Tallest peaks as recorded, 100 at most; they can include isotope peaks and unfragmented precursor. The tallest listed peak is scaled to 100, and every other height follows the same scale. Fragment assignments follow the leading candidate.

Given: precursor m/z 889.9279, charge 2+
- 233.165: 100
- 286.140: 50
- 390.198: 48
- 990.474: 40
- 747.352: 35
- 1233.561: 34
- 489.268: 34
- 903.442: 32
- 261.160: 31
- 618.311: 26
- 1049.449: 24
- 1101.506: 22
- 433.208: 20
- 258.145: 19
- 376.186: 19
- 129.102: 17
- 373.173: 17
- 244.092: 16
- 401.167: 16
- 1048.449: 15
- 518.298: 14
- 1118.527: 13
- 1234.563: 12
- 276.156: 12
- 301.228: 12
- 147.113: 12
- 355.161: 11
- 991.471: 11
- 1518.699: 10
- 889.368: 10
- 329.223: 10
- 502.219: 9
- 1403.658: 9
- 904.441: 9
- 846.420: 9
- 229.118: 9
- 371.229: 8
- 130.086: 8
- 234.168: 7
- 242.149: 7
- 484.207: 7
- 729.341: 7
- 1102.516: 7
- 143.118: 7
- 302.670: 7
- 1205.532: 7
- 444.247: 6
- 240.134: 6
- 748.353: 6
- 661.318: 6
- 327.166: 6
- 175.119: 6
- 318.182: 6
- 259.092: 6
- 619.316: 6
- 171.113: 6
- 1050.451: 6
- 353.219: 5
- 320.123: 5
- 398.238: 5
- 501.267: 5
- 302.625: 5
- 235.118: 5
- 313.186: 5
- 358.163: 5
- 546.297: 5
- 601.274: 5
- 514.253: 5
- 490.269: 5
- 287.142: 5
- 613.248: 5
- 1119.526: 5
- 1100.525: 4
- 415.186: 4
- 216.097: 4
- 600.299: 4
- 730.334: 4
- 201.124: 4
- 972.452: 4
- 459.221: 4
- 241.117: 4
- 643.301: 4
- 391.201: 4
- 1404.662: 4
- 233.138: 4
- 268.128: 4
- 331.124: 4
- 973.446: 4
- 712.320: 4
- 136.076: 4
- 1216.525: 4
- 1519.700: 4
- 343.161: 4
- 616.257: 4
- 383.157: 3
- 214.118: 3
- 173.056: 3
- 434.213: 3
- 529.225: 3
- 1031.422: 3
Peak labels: 147.113 y1, 276.156 y2, 390.198 y3, 489.268 y4, 618.311 y5, 747.352 y6, 846.420 y7, 903.442 y8, 990.474 y9, 1118.527 y10, 1233.561 y11, 1403.658 y13, 1518.699 y14, 261.160 b2, 376.186 b3, 433.208 b4, 546.297 b5, 661.318 b6, 129.102 y1-H2O, 130.086 y1-NH3, 258.145 y2-H2O, 373.173 y3-NH3, 600.299 y5-H2O, 729.341 y6-H2O, 1100.525 y10-H2O, 1101.506 y10-NH3, 1216.525 y11-NH3, 233.165 a2, 518.298 a5, 143.118 internal-GL-CO, 171.113 internal-GL, 173.056 internal-DG, 201.124 internal-LD-CO, 214.118 internal-VN, 216.097 internal-QS, 229.118 internal-LD, 244.092 internal-DQ, 259.092 internal-EE, 286.140 internal-LDG, 331.124 internal-DQS, 343.161 internal-EVN, 358.163 internal-VEE, 401.167 internal-DGLD, 415.186 internal-GVEE, 234.168 a2 13C, 287.142 internal-LDG 13C, 391.201 y3 13C, 434.213 b4 13C, 490.269 y4 13C, 619.316 y5 13C, 748.353 y6 13C, 904.441 y8 13C, 991.471 y9 13C, 1102.516 y10-NH3 13C, 1119.526 y10 13C, 1234.563 y11 13C, 1404.662 y13 13C, 1519.700 y14 13C
Top candidate: FLDGLDQSGVEEVNEK
Certainty: 99%
Runners-up: nothing close
PTMs: none; Monoisotopic mass: 1777.8370 Da; Error: +2.4 ppm; Explained intensity: 76%; Protein's organism: Echinococcus multilocularis; Stretches of unproven order: F1-L2

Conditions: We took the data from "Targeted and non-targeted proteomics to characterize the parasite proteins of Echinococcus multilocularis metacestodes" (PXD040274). Taxonomy: Echinococcus multilocularis. Sample details: material: metacestode vesicle tissue; method: nanoLC C18, Q Exactive, data-dependent label-free. Proteins were proteolysed with trypsin. The data were collected using HCD fragmentation.